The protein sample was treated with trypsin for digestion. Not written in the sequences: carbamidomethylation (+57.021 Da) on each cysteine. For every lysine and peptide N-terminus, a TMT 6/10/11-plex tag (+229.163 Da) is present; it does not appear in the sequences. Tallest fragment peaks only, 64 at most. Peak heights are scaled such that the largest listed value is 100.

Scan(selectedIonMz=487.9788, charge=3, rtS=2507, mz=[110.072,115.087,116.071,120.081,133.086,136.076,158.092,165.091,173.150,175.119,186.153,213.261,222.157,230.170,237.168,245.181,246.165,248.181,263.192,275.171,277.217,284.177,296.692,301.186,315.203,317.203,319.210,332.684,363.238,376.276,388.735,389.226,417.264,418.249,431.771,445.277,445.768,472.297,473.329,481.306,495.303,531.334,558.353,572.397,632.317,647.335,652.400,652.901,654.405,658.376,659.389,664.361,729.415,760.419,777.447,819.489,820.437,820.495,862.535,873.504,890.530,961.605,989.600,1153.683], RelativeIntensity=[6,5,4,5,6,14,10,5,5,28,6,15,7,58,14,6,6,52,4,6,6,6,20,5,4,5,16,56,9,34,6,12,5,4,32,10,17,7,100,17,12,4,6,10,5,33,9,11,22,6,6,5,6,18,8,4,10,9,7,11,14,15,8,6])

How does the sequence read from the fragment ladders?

The precursor, m/z 487.9788 with charge state 3+, has neutral mass 1460.915 Da.

The y series goes from the C-terminus, and its starting value is water plus a proton (19.018):
y1 376.276: +357.258 = K(+229.16)
y2 473.329: +97.053 = P
y3 572.397: +99.068 = V
Final y -> MH+: 889.52 = an unresolved gap

The b series goes from the N-terminus, and its starting value is a proton (1.007):
b 664.361: +663.354 = an unresolved gap
b 777.447: +113.086 = L/I
b 890.530: +113.083 = L/I
b 989.600: +99.070 = V
From the last b ion to the whole peptide (MH+, less water): 454.31 = a gap, perhaps K(+229.16) + P

Reading, N- to C-terminus: (663.354 Da)LLVPK (unresolved stretches are given as masses). L stands for leucine or isoleucine, which have the same mass.

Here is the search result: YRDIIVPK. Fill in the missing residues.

The gap of 663.354 is [TMT6plex]-YRD, calculated 663.354.
Total: 1460.912 Da calculated, 1460.915 Da from the precursor.

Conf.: almost certain, 99%
Fragment annotation: [(136.076, "Y immonium"), (230.170, "tag ion"), (237.168, "y2²⁺"), (275.171, "b2²⁺"), (332.684, "b3²⁺"), (376.276, "y1"), (389.226, "b4²⁺"), (445.768, "b5²⁺"), (473.329, "y2"), (495.303, "b6²⁺"), (572.397, "y3"), (647.335, "b3-NH3"), (664.361, "b3"), (760.419, "b4-NH3"), (777.447, "b4"), (862.535, "a5"), (873.504, "b5-NH3"), (890.530, "b5"), (961.605, "a6"), (989.600, "b6")]